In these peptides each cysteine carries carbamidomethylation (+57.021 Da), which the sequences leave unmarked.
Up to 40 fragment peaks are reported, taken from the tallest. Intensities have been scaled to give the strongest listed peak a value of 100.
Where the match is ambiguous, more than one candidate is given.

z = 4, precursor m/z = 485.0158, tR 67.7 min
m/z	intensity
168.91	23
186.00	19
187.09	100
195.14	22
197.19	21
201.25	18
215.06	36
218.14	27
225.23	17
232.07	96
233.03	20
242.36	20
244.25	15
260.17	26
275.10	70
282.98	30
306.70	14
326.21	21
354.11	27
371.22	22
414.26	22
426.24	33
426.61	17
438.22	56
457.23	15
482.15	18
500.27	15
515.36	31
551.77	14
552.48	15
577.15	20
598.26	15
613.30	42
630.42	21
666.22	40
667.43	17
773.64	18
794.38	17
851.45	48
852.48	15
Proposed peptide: CVLKELETLGKDLYGAK - 99%
PTMs: only the fixed ones
Molecular formula: C86H145N21O27S
Calculated monoisotopic mass: 1936.0339 Da
Share of listed intensity explained: 43%
Protein match: rRNA-processing protein UTP23 homolog (UTP23, Q9BRU9)
Protein positions: 64-80
Organism: Homo sapiens
Measured neutral mass: 1936.034 Da
Peak assignments:
168.91	23	?
186.00	19	?
187.09	100	?
195.14	22	?
197.19	21	?
201.25	18	?
215.06	36	?
218.14	27	y2
225.23	17	?
232.07	96	a2
233.03	20	?
242.36	20	?
244.25	15	?
260.17	26	b2
275.10	70	y3
282.98	30	?
306.70	14	?
326.21	21	?
354.11	27	?
371.22	22	?
414.26	22	?
426.24	33	y8 2+
426.61	17	?
438.22	56	y4
457.23	15	?
482.15	18	?
500.27	15	?
515.36	31	?
551.77	14	?
552.48	15	?
577.15	20	?
598.26	15	?
613.30	42	b5-NH3
630.42	21	b5
666.22	40	y6
667.43	17	?
773.64	18	?
794.38	17	y7
851.45	48	y8
852.48	15	y8 13C

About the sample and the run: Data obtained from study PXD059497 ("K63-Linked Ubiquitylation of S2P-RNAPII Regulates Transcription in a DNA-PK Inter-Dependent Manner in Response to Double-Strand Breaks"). The sample was prepared from Homo sapiens. Proteolysis was carried out with trypsin. The measurements used Orbitrap Fusion Lumos as the mass spectrometer and HCD for fragmentation. Fragments were measured at unit resolution, so match them within 0.5 m/z.